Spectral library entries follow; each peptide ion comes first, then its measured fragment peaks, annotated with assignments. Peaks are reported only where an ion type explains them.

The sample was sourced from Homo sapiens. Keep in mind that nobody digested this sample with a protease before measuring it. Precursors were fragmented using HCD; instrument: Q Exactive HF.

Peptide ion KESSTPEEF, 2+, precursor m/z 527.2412
'74.061': 5 = imm T, '84.045': 10 = imm E-H2O, '84.081': 72 = imm K-NH3, '101.108': 5 = a1, '102.056': 30 = imm E,
'120.081': 68 = imm F, '166.087': 100 = y1, '240.134': 12 = b2-H2O, '241.119': 4 = b2-NH3, '258.145': 11 = b2,
'277.119': 54 = y2-H2O, '295.130': 6 = y2, '338.135': 8 = int PEE-H2O, '356.145': 26 = int PEE, '503.215': 5 = y4-H2O,
'505.264': 7 = a5, '515.247': 16 = b5-H2O, '521.226': 10 = y4, '533.258': 30 = b5, '731.360': 4 = a7,
'741.339': 6 = b7-H2O, '759.353': 28 = b7, '860.401': 4 = a8, '870.385': 5 = b8-H2O, '888.393': 17 = b8
Confidence: 99%

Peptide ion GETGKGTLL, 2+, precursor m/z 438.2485
'74.061': 8 = imm T, '84.045': 19 = imm E-H2O, '84.081': 27 = imm K-NH3, '86.097': 100 = imm L/I, '102.055': 13 = imm E,
'132.102': 65 = y1, '159.077': 57 = a2, '186.124': 7 = int GK, '187.072': 35 = b2, '187.144': 2 = int TL-CO,
'215.139': 2 = int TL, '245.186': 6 = y2, '269.161': 2 = int TGK-H2O, '270.109': 2 = b3-H2O, '287.171': 5 = int TGK,
'288.120': 2 = b3, '327.131': 1 = b4-H2O, '336.209': 1 = y7-H2O(2+), '344.193': 3 = int TGKG, '400.256': 2 = int KGTL,
'429.241': 2 = parent-H2O(2+), '445.242': 6 = a5, '455.226': 2 = b5-H2O, '473.237': 2 = b5, '531.351': 2 = y5,
'588.372': 6 = y6, '613.294': 5 = b7-H2O, '631.304': 5 = b7, '671.411': 2 = y7-H2O, '689.420': 11 = y7,
'726.380': 4 = b8-H2O, '744.393': 3 = b8
Confidence: 99%

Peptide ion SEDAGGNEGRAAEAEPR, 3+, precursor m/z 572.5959
'159.077': 10 = int DA-CO, '173.093': 2 = int AE-CO, '175.119': 6 = y1, '187.072': 7 = int DA, '189.087': 71 = a2,
'199.072': 3 = b2-H2O, '199.108': 10 = int EP-CO, '201.088': 3 = int AE, '217.082': 47 = b2, '227.103': 8 = int EP,
'244.093': 4 = int NE, '245.078': 4 = int ED, '255.145': 10 = y2-NH3, '272.172': 65 = y2, '314.099': 5 = b3-H2O,
'332.109': 32 = b3, '372.190': 2 = y7(2+), '472.253': 7 = y4, '478.749': 7 = y9(2+), '543.275': 3 = y10(2+),
'600.291': 4 = y11(2+), '628.803': 15 = y12(2+), '657.315': 61 = y13(2+), '672.339': 2 = y6, '692.833': 47 = y14(2+),
'741.340': 4 = y15-H2O(2+), '741.836': 5 = y15-NH3(2+), '743.377': 3 = y7, '750.347': 100 = y15(2+), '805.867': 4 = y16-H2O(2+)
Confidence: 99%